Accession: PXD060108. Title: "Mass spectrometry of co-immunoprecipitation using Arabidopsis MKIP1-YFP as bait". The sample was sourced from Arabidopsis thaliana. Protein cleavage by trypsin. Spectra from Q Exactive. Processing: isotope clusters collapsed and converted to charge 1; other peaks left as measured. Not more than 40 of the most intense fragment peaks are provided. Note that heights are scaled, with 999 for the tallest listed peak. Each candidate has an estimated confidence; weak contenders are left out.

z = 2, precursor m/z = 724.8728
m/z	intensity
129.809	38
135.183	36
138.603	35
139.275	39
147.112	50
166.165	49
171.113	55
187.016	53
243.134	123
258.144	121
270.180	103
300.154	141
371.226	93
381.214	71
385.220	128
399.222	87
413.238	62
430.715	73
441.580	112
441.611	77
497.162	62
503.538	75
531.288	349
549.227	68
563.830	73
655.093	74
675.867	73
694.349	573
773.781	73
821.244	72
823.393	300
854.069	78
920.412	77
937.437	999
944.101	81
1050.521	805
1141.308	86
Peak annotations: [(147.112, "y1 +K"), (531.288, "y5"), (694.349, "y6 +Y"), (823.393, "y7 +E"), (937.437, "y8 +N"), (1050.521, "y9 +L"), (270.180, "b3 +VGL"), (399.222, "b4 +E"), (258.144, "y2-NH3"), (385.220, "y3-H2O"), (920.412, "y8-NH3"), (381.214, "b4-H2O"), (371.226, "a4"), (171.113, "internal GL"), (243.134, "internal LE"), (300.154, "internal GLE"), (413.238, "internal GLEL")]
Top candidate: VGLELNEYGAQQK (0.99)
Mods: none; Chemical formula: C63H101N17O22; Explained intensity: 76%; Backbone bonds with an ion: 7 of 12; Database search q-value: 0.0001; Order not fixed by the main ion series: V1-L3, G9-Q12